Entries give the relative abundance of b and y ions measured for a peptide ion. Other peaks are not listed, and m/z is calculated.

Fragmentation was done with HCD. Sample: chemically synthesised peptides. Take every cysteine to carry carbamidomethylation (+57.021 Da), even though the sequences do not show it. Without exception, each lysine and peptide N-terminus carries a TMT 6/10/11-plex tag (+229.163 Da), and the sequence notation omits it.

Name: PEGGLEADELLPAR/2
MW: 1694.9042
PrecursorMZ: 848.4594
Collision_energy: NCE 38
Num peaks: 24
175.1190 81 y1
246.1561 3 y2
327.2230 2 b1
343.2088 79 y3
407.2269 3 y7++
442.7455 3 y8++
456.2656 49 b2
513.2870 14 b3
569.3770 39 y5
570.3085 24 b4
683.3926 30 b5
698.4196 100 y6
812.4351 35 b6
813.4465 15 y7
883.4723 11 b7
884.4836 25 y8
998.4992 57 b8
1013.5262 7 y9
1126.6102 4 y10
1127.5417 53 b9
1183.6317 6 y11
1240.6532 46 y12
1353.7100 13 b11
1369.6958 6 y13

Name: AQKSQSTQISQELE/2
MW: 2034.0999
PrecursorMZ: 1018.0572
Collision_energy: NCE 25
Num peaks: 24
148.0604 2 y1
261.1445 3 y2
301.2073 5 b1
390.1871 2 y3
429.2659 4 b2
518.2457 4 y4
595.3507 3 b7++
605.2777 6 y5
659.3800 23 b8++
715.9220 56 b9++
718.3618 4 y6
759.4380 21 b10++
786.5238 4 b3
823.4673 34 b11++
846.4203 2 y7
873.5558 3 b4
887.9886 100 b12++
944.5306 85 b13++
1001.6144 6 b5
1088.6465 2 b6
1189.6941 4 b7
1317.7527 5 b8
1430.8368 5 b9
1517.8688 2 b10

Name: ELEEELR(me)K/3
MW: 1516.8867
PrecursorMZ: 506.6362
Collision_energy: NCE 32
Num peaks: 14
273.6999 1 y2++
330.2419 100 y3++
359.2128 8 b1
376.2757 25 y1
394.7632 17 y4++
459.2845 18 y5++
472.2969 9 b2
523.8058 2 y6++
571.8163 3 b7++
580.3478 10 y7++
601.3395 19 b3
730.3821 18 b4
859.4246 34 b5
972.5087 2 b6